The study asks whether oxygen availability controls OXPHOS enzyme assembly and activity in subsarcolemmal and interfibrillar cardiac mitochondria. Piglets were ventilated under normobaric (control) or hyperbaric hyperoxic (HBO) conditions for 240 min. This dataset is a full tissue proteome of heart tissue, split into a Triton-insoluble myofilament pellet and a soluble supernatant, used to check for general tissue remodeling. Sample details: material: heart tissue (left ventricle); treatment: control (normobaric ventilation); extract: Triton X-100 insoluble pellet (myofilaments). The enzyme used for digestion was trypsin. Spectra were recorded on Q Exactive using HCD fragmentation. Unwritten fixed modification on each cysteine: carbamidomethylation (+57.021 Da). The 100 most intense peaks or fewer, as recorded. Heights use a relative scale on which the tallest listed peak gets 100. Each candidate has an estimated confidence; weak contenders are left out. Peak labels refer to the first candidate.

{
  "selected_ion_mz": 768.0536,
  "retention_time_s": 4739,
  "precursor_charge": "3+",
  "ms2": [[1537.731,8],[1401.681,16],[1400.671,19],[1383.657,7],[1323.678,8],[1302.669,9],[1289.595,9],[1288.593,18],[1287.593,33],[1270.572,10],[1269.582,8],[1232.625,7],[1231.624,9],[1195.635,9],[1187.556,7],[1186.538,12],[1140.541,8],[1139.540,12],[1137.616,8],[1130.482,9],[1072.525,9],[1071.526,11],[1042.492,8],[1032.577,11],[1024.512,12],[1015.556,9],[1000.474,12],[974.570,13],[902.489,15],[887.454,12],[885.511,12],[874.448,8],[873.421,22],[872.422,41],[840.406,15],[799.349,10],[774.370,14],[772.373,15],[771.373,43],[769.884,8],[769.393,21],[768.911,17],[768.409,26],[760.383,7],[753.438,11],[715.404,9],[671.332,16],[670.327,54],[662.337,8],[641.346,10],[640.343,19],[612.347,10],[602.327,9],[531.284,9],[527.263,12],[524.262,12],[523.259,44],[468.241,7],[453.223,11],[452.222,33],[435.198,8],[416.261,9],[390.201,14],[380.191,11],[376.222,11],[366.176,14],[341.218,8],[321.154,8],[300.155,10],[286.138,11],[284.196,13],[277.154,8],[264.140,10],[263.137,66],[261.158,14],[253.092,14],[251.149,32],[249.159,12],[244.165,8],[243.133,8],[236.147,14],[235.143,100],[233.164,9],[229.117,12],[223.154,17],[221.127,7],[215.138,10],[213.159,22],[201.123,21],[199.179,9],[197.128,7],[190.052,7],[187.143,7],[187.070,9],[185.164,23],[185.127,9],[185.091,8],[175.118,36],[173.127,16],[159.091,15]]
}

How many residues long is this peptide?
Its length is 20 residues.

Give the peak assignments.
  175.118 y1
  187.070 int. DA
  187.143 int. IT-CO
  197.128 int. IT-H2O
  215.138 int. IT
  223.154 int. LH-CO
  233.164 int. LF-CO
  235.143 a2
  236.147 a2+i
  243.133 int. EL
  249.159 int. YL-CO
  251.149 int. LH
  261.158 int. LF
  263.137 b2
  264.140 b2+i
  277.154 int. YL
  321.154 y2-NH3
  376.222 b3
  380.191 int. ELH
  390.201 int. LFE
  435.198 y4-NH3
  452.222 y4
  453.223 y4+i
  523.259 y5
  524.262 y5+i
  527.263 y10-H2O^2
  670.327 y6
  671.332 y6+i
  771.373 y7
  772.373 y7+i
  872.422 y8
  873.421 y8+i
  1000.474 y9
  1015.556 b8
  1071.526 y10
  1072.525 y10+i
  1186.538 y11
  1231.624 b10
  1232.625 b10+i
  1269.582 y12-H2O
  1270.572 y12-NH3
  1287.593 y12
  1288.593 y12+i
  1289.595 y12+2i
  1302.669 b11
  1383.657 y13-NH3
  1400.671 y13
  1401.681 y13+i
  1537.731 y14

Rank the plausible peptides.
VYLFELHITDAQTTFAGGYR
Match confidence: 99%

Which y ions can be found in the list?
y1, y4, y5, y6, y7, y8, y9, y10, y11, y12, y13 and y14.

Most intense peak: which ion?
m/z 235.143 is assigned as a2, that is, the first 2 residues (VY), charge 1+, minus CO.

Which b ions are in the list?
b2, b3, b8, b10 and b11.